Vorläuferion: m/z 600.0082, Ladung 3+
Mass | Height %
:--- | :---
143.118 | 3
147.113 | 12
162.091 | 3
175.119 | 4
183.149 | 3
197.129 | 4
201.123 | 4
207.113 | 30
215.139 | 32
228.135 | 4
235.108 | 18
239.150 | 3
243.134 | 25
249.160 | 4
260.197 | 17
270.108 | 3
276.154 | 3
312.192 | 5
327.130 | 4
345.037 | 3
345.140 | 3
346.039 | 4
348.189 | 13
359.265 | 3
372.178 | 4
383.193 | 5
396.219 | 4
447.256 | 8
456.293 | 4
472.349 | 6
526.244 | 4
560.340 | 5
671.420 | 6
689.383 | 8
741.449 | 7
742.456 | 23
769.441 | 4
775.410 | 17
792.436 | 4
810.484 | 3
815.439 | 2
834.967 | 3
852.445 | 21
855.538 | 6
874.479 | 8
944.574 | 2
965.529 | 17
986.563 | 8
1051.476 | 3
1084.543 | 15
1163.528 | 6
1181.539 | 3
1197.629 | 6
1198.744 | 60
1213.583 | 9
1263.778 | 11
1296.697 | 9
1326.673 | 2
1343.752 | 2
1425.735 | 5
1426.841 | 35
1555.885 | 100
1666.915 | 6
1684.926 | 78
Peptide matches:
1. IEEYGLRPVPGDLVLK (prob. 0.99)
Precursor error: -0.5 ppm
Bond coverage: 9 of 15
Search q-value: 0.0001
Protein's organism: Mus musculus
Measured neutral mass: 1797.003 Da
Matched peaks:
ion	m/z
y(1)	147.113
internal-PV	197.129
a(2)	215.139
b(2)	243.134
y(2)	260.197
internal-PGD	270.108
y(3)	359.265
b(3)	372.178
internal-PGDL	383.193
y(4)	472.349
y(7)	741.449
y(14)-H2O++	769.441
y(12)	1263.778
b(12)	1326.673
y(13)	1426.841
y(14)	1555.885
y(15)-H2O	1666.915
y(15)	1684.926

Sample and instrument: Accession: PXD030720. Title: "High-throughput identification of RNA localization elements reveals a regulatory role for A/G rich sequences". The sample originates from Mus musculus. Recorded for this sample: material: RNA pull-down eluate from differentiated neuronal cell lysate; extract: desthiobiotinylated RNA affinity purification. Protease for the digest: trypsin. Data acquired on Q Exactive HF. Fragment peaks have been charge-reduced to 1+ wherever their charge could be determined.